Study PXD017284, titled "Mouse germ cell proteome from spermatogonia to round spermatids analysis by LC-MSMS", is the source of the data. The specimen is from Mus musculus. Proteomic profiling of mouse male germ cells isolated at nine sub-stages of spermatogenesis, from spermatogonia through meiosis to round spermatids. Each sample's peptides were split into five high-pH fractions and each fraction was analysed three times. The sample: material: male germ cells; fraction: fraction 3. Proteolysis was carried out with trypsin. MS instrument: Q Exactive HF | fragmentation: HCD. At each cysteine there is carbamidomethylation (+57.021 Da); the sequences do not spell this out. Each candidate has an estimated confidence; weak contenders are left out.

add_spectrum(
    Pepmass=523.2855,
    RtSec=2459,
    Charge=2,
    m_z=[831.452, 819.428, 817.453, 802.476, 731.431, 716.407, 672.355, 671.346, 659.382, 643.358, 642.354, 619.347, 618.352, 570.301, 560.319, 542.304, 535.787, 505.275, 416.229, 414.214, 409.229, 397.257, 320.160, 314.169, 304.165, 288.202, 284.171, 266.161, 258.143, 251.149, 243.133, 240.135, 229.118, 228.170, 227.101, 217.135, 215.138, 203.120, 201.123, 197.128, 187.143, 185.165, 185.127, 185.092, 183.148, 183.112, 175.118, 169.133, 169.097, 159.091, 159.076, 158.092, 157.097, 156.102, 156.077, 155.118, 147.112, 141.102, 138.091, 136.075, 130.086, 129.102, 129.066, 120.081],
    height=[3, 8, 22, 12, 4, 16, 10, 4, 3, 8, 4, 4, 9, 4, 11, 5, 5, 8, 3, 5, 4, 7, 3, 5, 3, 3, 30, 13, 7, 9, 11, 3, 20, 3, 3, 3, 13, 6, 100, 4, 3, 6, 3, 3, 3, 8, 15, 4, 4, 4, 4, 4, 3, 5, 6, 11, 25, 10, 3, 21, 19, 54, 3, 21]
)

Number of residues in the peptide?
Residues: 9.

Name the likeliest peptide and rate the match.
1) DLTGVYLHK	0.99

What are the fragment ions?
y1-H2O (129.102); y1-NH3 (130.086); imm Y (136.075); y1 (147.112); internal GV (157.097); internal TG (159.076); internal LT-CO (187.143); internal LT-H2O (197.128); a2 (201.123); internal LT (215.138); b2 (229.118); internal TGV-H2O (240.135); internal LH (251.149); internal TGV (258.143); y2-H2O (266.161); y2 (284.171); internal GVY (320.160); y3 (397.257); y7^2+ (409.229); internal YLH (414.214); y4-H2O (542.304); y4 (560.319); y5-NH3 (642.354); y5 (659.382); y6 (716.407); y7 (817.453)

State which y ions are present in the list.
y1, y2, y3, y4, y5, y6 and y7.